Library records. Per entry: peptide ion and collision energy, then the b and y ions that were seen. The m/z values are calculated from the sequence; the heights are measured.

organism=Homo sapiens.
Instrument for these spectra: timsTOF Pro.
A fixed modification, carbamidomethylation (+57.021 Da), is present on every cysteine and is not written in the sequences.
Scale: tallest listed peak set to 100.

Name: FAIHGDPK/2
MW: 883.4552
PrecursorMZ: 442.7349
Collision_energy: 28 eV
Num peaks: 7
244.166 66 y2
416.214 100 y4
469.256 56 b4
553.273 18 y5
641.304 83 b6
666.357 46 y6
737.394 70 y7

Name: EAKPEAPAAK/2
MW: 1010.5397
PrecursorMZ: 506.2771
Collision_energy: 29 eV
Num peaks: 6
386.240 100 y4
426.235 54 b4
586.320 23 y6
683.372 48 y7
794.404 66 b8
865.441 52 b9

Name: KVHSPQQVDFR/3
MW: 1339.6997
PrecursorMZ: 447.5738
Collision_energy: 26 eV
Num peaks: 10
322.187 71 y2
365.230 76 b3
437.214 63 y3
452.262 94 b4
536.283 100 y4
549.314 38 b5
664.341 100 y5
677.373 72 b6
805.432 71 b7
889.453 48 y7

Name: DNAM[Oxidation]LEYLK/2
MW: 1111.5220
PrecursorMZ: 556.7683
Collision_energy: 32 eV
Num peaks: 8
260.197 53 y2
423.260 66 y3
448.150 100 b4
552.303 39 y4
665.387 19 y5
690.276 41 b6
812.422 23 y6
883.459 23 y7

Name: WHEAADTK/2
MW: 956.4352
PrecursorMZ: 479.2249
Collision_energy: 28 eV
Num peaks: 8
324.146 81 b2
453.188 69 b3
505.262 10 y5
524.225 65 b4
634.304 100 y6
710.289 85 b6
771.363 87 y7
811.337 51 b7

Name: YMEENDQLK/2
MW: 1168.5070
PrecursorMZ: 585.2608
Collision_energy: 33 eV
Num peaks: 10
295.111 19 b2
388.255 28 y3
424.154 17 b3
503.282 25 y4
553.196 24 b4
617.325 69 y5
746.368 87 y6
782.266 24 b6
875.411 100 y7
1006.451 38 y8

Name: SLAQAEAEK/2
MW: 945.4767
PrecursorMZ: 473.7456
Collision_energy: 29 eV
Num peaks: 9
272.160 27 b3
276.155 14 y2
347.193 21 y3
400.219 17 b4
476.235 21 y4
547.272 46 y5
675.331 21 y6
746.368 100 y7
859.452 21 y8

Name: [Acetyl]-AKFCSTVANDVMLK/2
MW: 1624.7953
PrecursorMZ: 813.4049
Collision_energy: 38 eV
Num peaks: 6
549.249 43 b4
636.281 69 b5
737.329 60 b6
889.481 66 y8
990.529 100 y9
1077.561 61 y10